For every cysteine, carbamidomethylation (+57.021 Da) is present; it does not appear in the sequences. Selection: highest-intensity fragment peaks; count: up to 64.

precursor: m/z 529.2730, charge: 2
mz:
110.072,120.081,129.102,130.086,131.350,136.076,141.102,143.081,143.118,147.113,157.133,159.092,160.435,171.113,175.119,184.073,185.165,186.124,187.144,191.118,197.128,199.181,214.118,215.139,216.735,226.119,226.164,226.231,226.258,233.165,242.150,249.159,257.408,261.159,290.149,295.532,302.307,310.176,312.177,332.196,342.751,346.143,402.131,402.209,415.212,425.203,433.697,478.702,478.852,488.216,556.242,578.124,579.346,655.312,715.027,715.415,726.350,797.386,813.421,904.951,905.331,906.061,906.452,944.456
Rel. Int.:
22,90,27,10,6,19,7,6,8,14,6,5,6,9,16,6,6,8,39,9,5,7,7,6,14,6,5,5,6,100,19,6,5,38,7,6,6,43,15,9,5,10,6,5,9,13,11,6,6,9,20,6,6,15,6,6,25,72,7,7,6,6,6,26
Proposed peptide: IFAAVMDYK
Certainty: 99%
Alternatives: none in contention
Molecular formula: C50H76N10O13S
Calculated mass: 1056.5314 Da
Mass error: +0.0 ppm
Intensity explained: 63%
Taxon: Phaffia rhodozyma
Peak assignments:
120.081	imm F
129.102	y1-H2O
130.086	y1-NH3
136.076	imm Y
143.081	internal-AA
143.118	internal-AV-CO
147.113	y1
171.113	internal-AV
233.165	a2
242.150	internal-AAV
261.159	b2
290.149	internal-FAA
310.176	y2
332.196	b3
346.143	internal-VMD
425.203	y3
556.242	y4
655.312	y5
726.350	y6
797.386	y7
944.456	y8

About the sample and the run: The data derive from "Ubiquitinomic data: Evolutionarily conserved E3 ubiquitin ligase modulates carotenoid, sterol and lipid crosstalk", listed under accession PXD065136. Taxon: Phaffia rhodozyma. The sample: strain: CBS 6938; genotype: wild type; material: cells; time: 12 h culture; extract: K-ε-GG ubiquitin remnant peptide enrichment. The enzyme used for digestion was trypsin. Precursors were fragmented using HCD; instrument: Q Exactive HF-X.